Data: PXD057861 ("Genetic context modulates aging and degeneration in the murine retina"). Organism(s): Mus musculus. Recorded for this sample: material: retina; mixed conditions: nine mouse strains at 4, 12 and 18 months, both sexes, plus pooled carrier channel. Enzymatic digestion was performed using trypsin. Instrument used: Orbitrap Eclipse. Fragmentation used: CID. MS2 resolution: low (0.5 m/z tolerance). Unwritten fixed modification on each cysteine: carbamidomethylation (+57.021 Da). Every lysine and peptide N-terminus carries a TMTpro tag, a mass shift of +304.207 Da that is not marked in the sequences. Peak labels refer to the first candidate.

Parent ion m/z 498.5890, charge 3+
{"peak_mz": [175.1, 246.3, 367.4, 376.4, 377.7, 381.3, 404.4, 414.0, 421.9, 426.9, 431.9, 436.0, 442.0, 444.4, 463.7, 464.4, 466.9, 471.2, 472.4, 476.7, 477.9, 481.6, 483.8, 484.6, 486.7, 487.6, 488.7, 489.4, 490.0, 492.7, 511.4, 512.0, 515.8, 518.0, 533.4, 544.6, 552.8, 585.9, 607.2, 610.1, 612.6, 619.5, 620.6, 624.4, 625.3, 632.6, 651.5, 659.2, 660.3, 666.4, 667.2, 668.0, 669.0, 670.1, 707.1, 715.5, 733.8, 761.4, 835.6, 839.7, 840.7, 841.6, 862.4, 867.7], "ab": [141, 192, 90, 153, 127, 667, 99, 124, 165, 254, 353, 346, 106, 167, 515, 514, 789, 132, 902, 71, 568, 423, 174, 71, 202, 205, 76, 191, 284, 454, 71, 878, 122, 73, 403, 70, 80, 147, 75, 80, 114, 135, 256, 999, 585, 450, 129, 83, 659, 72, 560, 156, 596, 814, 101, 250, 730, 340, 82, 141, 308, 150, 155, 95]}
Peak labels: y1 at 175.1; y4 at 464.4; y5 at 624.4; y6 at 761.4; y6 2+ at 381.3; y7 at 862.4; y7 2+ at 431.9; y8 2+ at 481.6; b1 at 404.4; b2 at 533.4; b3 at 632.6; b5 2+ at 436.0; b6 2+ at 515.8; b7 2+ at 544.6; b9 2+ at 660.3; b4-H2O at 715.5; b5-H2O 2+ at 426.9; b8-H2O 2+ at 585.9; b9-H2O 2+ at 651.5; a1 at 376.4; prec-H2O 3+ at 492.7
Peptide: VEVTHCGTMR (prob. 0.99)
PTMs: only the fixed ones
Calculated mass: 1492.7451 Da
Share of listed intensity explained: 38%
Protein: Protein argonaute-3 (Ago3, Q8CJF9)
Position in protein: 268-277
Taxon: Mus musculus
Measured neutral mass: 1492.745 Da
Residues the ladder does not order: T8-M9